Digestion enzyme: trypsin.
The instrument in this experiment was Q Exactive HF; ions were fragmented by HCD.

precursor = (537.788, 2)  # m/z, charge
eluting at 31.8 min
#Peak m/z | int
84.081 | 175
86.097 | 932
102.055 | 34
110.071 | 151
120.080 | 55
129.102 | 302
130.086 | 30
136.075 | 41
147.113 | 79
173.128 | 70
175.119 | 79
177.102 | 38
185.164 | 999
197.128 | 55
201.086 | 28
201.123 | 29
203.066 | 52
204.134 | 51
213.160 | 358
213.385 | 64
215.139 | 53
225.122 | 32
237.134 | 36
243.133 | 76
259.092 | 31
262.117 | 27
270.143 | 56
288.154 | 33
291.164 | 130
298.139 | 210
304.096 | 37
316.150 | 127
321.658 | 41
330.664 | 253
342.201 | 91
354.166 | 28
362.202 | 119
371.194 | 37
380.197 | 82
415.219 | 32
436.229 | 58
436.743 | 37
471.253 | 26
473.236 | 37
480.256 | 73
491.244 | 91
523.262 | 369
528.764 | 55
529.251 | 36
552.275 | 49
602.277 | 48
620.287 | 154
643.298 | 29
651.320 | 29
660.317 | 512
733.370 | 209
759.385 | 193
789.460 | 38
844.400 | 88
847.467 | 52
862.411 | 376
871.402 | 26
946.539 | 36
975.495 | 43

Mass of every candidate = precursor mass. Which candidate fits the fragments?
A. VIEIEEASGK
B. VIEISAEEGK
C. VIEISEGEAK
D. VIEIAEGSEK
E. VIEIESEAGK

Option A: VIEIEEASGK. Matched b and y ions stand at 11 for A, 8 for B, 7 for C, 7 for D and 9 for E.

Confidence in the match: 99%
Matched peaks: 185.164: a2, 86.097: imm L/I, 862.411: y8, 213.160: b2, 129.102: y1-H2O, 733.370: y7, 84.081: imm K-NH3, 620.287: y6, 291.164: y3, 362.202: y4, 342.201: b3, 491.244: y5, 844.400: y8-H2O, 147.113: y1, 243.133: internal IE, 215.139: internal IE-CO, 204.134: y2, 602.277: y6-H2O, 975.495: y9, 473.236: y5-H2O, 102.055: imm E, 225.122: internal IE-H2O, 259.092: internal EE, 130.086: y1-NH3, 201.086: internal EA
Probably co-isolated: GFGYQGGAYR (2+, m/z 538.25): 175.119: y1, 262.117: b3, 523.262: y5, 651.320: y6, 871.402: y8